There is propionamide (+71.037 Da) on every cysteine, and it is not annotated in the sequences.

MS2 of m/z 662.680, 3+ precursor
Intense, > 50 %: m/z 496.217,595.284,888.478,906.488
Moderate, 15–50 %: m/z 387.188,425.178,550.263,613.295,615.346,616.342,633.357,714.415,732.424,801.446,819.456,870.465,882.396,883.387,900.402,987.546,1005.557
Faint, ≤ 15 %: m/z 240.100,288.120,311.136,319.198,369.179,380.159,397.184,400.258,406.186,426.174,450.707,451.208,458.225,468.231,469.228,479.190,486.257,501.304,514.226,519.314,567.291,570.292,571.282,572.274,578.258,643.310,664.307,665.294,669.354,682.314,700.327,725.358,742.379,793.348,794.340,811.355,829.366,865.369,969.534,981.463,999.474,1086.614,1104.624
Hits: none found
Precursor neutral mass: 1985.018 Da

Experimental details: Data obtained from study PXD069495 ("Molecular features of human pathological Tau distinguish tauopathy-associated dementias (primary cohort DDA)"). The sample analysed here came from Homo sapiens. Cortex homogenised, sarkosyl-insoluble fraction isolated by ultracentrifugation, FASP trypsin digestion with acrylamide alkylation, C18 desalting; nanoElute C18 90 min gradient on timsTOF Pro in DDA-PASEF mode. The sample: material: cerebral cortex; clinical group: chronic traumatic encephalopathy; extract: sarkosyl-insoluble fraction. Protease for the digest: trypsin. Mass spectrometer used: timsTOF Pro.